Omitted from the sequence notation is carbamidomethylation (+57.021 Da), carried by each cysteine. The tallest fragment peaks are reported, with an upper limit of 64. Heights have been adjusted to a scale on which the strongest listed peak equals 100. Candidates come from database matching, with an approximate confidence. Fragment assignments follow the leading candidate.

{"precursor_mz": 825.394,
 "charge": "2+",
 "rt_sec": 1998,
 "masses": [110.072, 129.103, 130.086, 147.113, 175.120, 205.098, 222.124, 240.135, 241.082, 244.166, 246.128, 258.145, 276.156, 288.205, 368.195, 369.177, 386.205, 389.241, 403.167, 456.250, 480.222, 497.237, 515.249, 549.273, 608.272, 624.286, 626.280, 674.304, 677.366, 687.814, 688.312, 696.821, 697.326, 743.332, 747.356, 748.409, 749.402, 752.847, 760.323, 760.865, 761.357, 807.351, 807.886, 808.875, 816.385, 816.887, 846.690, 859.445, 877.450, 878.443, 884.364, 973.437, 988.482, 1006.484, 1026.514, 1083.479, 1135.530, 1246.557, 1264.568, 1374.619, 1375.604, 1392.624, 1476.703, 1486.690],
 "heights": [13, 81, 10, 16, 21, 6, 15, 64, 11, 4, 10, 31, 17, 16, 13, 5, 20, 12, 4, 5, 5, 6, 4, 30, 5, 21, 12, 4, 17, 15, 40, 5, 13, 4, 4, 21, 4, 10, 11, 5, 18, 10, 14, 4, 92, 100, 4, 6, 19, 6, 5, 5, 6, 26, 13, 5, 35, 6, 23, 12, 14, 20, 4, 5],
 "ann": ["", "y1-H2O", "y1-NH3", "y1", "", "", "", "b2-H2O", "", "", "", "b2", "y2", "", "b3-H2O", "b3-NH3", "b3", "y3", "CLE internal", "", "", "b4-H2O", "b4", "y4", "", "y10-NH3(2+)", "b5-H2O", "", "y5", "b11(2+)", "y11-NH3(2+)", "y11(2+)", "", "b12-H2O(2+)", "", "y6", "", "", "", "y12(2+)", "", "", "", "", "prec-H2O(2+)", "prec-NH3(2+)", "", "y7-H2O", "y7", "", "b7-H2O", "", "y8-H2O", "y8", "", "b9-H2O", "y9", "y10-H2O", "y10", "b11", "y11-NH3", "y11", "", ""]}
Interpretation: EKQEEEEAKCLEK (firm)
PTMs: only the fixed ones
Chemical formula: C67H112N18O28S
Calculated monoisotopic mass: 1648.7614 Da
Share of listed intensity explained: 78%
Protein match: E3 ubiquitin-protein ligase HUWE1 (HUWE1, Q7Z6Z7)

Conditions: The sample derives from Homo sapiens. Experimental condition: material: cell line; strain: IOSE397. Enzymatic digestion was performed using trypsin. For these spectra the fragmentation method was HCD.